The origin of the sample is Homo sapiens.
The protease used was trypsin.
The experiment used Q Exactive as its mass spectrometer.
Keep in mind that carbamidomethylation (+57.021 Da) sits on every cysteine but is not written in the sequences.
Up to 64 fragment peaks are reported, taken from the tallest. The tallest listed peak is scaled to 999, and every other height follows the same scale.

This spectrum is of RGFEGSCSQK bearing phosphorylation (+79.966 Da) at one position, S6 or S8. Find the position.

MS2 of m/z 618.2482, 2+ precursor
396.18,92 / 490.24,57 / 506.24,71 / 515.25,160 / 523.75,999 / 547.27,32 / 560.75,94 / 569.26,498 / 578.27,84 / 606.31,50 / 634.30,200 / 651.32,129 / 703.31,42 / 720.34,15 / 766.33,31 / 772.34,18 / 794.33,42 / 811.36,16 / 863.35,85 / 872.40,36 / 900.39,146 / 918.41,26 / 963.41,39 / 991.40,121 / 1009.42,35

It is on S8, making the peptide RGFEGSCS[+79.9663]QK. When tested against b6 at 634.30 and b7 at 794.33, the placement at S8 holds and the placement at S6 does not.

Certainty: confident
Assignments: b4 490.24, b5 547.27, b6 634.30, b7 794.33, b8-H3PO4 863.35, b9-H3PO4 991.40, a7 766.33, prec-H3PO4^2+ 569.26